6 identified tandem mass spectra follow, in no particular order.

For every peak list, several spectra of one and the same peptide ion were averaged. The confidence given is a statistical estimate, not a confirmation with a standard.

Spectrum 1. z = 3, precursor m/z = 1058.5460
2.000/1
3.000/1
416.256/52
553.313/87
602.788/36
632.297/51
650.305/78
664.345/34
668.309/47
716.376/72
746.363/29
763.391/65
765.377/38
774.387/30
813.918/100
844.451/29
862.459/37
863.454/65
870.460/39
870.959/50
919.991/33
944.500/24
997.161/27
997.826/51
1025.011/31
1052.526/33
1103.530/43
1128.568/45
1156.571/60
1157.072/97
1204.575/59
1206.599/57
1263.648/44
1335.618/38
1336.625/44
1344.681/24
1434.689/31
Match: LASNTYLVGHAVTLADIVMTC(cam)NLYHGIAR (fairly high)
Formula: C140H225N39O41S2; Calculated mass: 3172.6162 Da; Bond coverage: 13 of 28; Residues whose order the peaks leave open: L1-A2, S3-Y6, G9-T13, L14-D16, C21-L23, G26-R29
Ions assigned: y4 (416.256) | y5 (553.313) | y6 (716.376) | y9 (1103.530) | y10 (1204.575) | y10 2+ (602.788) | y11 (1335.618) | y11 2+ (668.309) | y12 (1434.689) | y13 2+ (774.387) | y21 2+ (1156.571) | y27 3+ (997.161) | b6 (650.305) | b7 (763.391) | b8 (862.459) | b13 2+ (664.345) | b16 2+ (813.918) | b17 2+ (870.460) | b18 2+ (919.991) | y13-H2O 2+ (765.377) | b6-H2O (632.297) | b7-NH3 (746.363) | b8-H2O (844.451) | prec-H2O 3+ (1052.526) | b17 2+ isotope (870.959) | y21 2+ isotope (1157.072) | y11 isotope (1336.625)

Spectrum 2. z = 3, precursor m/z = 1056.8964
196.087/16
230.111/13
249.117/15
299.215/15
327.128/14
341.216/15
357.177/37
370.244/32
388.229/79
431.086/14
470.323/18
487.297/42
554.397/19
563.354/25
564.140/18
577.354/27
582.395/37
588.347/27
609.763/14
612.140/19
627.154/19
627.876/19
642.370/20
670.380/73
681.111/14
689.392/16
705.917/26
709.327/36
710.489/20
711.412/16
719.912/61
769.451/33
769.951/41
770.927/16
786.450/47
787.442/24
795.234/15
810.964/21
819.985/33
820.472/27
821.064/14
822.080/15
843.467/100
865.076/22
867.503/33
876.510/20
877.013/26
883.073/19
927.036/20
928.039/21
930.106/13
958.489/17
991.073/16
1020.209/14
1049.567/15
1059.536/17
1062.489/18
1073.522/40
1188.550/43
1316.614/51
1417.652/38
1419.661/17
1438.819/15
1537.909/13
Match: KAVAVLKGASEVEGVVTLTQDDDGPTTVNVR (high)
Formula: C135H230N38O49; Calculated mass: 3167.6674 Da; Bond coverage: 19 of 30; Residues whose order the peaks leave open: K1-A4, V5-L6, G8-V12, E13-G14, N29-R31
Ions assigned: y3 (388.229) | y4 (487.297) | y5 (588.347) | y6 (689.392) | y7 (786.450) | y8 (843.467) | y9 (958.489) | y10 (1073.522) | y11 (1188.550) | y12 (1316.614) | y13 (1417.652) | y13 2+ (709.327) | b4 (370.244) | b6 (582.395) | b7 (710.489) | b12 2+ (577.354) | b14 2+ (670.380) | b15 (1438.819) | b15 2+ (719.912) | b16 (1537.909) | b16 2+ (769.451) | b17 2+ (819.985) | b18 2+ (876.510) | b19 2+ (927.036) | b20 2+ (991.073) | b15-NH3 2+ (711.412) | b17-H2O 2+ (810.964) | b18-H2O 2+ (867.503) | a6 (554.397) | int. TQ (230.111) | int. AVAV (341.216) | int. GPTT (357.177) | b16 2+ isotope (769.951) | y7 isotope (787.442) | b18 2+ isotope (877.013)

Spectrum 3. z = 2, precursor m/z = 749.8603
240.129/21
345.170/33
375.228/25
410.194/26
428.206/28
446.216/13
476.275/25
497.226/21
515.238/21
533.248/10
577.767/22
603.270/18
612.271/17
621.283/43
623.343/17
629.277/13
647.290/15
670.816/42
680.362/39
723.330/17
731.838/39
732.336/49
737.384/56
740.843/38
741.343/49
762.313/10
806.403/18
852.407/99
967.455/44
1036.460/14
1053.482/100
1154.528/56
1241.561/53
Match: GTVSTSNN(deam)GGFTSIR (high)
Formula: C61H99N19O25; Calculated mass: 1497.7060 Da; Bond coverage: 11 of 14; Residues whose order the peaks leave open: G1-T2, S13-R15
Ions assigned: y3 (375.228) | y4 (476.275) | y5 (623.343) | y6 (680.362) | y7 (737.384) | y8 (852.407) | y10 (1053.482) | y11 (1154.528) | y11 2+ (577.767) | y12 (1241.561) | y12 2+ (621.283) | y13 2+ (670.816) | b4 (345.170) | b5 (446.216) | b6 (533.248) | b7 (647.290) | b8 (762.313) | y10-NH3 (1036.460) | y12-H2O 2+ (612.271) | b3-H2O (240.129) | b5-H2O (428.206) | b6-H2O (515.238) | b7-H2O (629.277) | prec-H2O 2+ (740.843) | prec-NH3 2+ (741.343)

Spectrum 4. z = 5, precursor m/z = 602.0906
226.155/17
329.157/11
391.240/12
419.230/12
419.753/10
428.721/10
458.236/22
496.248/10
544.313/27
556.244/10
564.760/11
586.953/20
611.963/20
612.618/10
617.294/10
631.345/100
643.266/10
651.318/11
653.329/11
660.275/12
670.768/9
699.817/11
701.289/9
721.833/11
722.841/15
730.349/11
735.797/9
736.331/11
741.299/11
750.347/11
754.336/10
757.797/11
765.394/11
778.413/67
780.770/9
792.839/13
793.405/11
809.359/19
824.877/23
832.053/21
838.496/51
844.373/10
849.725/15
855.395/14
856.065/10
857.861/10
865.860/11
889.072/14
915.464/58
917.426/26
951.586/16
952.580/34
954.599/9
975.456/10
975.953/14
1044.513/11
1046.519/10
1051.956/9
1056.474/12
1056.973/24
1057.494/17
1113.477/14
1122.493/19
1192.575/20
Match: ITMPAHLMYDGKDDNLFEHFSAVAQR (fairly high)
Formula: C133H200N36O40S2; Calculated mass: 3005.4164 Da; Bond coverage: 10 of 25; Residues whose order the peaks leave open: I1-P4, A5-H6, L7-M8, Y9-D10, G11-K12, D13-F17, A22-R26
Ions assigned: y5 (544.313) | y6 (631.345) | y7 (778.413) | y8 (915.464) | y8 2+ (458.236) | y9 (1044.513) | y14 2+ (824.877) | y16 2+ (917.426) | y16 3+ (611.963) | y18 2+ (1056.474) | y22 3+ (855.395) | b6 (651.318) | y19-NH3 2+ (1113.477) | b5-H2O (496.248) | int. PAHL (419.230) | y18 2+ isotope (1056.973)

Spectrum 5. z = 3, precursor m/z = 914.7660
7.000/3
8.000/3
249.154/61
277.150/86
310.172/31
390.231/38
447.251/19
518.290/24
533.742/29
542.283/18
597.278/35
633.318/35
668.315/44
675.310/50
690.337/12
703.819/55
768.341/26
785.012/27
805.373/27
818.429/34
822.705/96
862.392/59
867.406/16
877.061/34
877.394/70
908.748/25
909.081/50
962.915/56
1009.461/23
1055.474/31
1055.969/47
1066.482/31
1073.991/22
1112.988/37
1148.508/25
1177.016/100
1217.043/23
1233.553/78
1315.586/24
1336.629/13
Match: IYIGADGKPYEEGPWGFGHAGTEYK (high)
Formula: C128H176N30O38; Calculated mass: 2741.2762 Da; Bond coverage: 18 of 24; Residues whose order the peaks leave open: P9-E11, P14-W15, G21-E23, Y24-K25
Ions assigned: y2 (310.172) | y5 (597.278) | y6 (668.315) | y7 (805.373) | y8 (862.392) | y9 (1009.461) | y10 (1066.482) | y10 2+ (533.742) | y12 2+ (675.310) | y13 2+ (703.819) | y14 2+ (768.341) | y17 2+ (962.915) | y19 2+ (1055.474) | y20 2+ (1112.988) | y21 2+ (1148.508) | y22 2+ (1177.016) | y22 3+ (785.012) | y23 2+ (1233.553) | y23 3+ (822.705) | y24 3+ (877.061) | b2 (277.150) | b3 (390.231) | b4 (447.251) | b5 (518.290) | b6 (633.318) | b7 (690.337) | b8 (818.429) | b12 (1336.629) | b16 2+ (867.406) | b23 2+ (1217.043) | a2 (249.154) | prec-H2O 3+ (908.748) | prec-NH3 3+ (909.081) | y24 3+ isotope (877.394) | y19 2+ isotope (1055.969)

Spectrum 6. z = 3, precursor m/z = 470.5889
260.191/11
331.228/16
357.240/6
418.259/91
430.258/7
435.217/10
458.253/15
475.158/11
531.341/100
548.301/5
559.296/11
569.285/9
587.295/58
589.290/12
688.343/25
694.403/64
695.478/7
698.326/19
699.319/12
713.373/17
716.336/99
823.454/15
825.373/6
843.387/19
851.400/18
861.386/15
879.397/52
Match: KISEEEYISAIK (high)
Formula: C63H104N14O22; Calculated mass: 1408.7450 Da; Bond coverage: 7 of 11; Residues whose order the peaks leave open: K1-E4, I11-K12
Ions assigned: y2 (260.191) | y3 (331.228) | y4 (418.259) | y5 (531.341) | y6 (694.403) | b4 (458.253) | b5 (587.295) | b6 (716.336) | b7 (879.397) | b5-H2O (569.285) | b6-H2O (698.326) | b7-H2O (861.386) | a4 (430.258) | a5 (559.296) | a6 (688.343) | a7 (851.400) | int. YISA (435.217) | int. SEEE (475.158) | b6-H2O isotope (699.319)

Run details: Sample origin: Zea mays. The technique used to fragment the peptides was CID.